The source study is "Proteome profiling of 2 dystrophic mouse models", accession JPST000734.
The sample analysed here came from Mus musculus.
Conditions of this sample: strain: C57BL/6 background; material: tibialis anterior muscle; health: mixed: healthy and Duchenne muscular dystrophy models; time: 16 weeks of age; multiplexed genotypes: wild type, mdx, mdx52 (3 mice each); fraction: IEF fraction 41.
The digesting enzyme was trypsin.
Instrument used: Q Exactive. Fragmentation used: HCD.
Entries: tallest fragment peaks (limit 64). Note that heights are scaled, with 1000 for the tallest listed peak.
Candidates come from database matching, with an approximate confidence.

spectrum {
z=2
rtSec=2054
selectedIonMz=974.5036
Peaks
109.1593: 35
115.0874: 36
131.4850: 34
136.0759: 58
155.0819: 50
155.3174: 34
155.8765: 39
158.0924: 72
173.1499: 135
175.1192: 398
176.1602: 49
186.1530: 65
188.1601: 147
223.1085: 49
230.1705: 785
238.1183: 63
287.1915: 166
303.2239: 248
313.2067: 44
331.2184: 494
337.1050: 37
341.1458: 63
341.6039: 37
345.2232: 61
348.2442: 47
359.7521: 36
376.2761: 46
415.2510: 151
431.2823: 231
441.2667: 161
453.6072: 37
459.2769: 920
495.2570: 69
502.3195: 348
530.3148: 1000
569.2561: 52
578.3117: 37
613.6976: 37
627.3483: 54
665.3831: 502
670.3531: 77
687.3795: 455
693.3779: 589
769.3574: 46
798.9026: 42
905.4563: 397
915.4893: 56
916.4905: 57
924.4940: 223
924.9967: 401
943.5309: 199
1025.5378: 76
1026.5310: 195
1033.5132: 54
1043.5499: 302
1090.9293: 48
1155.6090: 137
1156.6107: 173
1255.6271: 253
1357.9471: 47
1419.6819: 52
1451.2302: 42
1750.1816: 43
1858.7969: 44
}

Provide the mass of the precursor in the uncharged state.
1946.993 Da, the result of (m/z minus 1.00728) times 2.

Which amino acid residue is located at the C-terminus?
Arginine, symbol R.

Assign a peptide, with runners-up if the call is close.
(tmt)-TQAYPDQK(succ)PGTSGLR
Match probability: 0.90

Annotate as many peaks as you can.
136.08 imm(Y); 155.08 internal PG; 158.09 y1-NH3; 175.12 y1; 230.17 cleaved tag; 303.22 a1; 331.22 b1; 341.15 internal PDQ; 345.22 y3; 431.28 a2; 441.27 b2-H2O; 459.28 b2; 502.32 a3; 530.31 b3; 569.26 internal PDQK(succ); 665.38 a4; 670.35 y7-NH3; 687.38 y7; 693.38 b4; 905.46 b6; 915.49 y8; 916.49 y8 13C; 1025.54 y9-H2O; 1026.53 y9-NH3; 1033.51 b7; 1043.55 y9; 1255.63 y11

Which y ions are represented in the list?
y1, y3, y7, y8, y9 and y11.

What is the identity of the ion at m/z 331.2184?
m/z 331.2184 = b1; the first residue (T), charge 1+.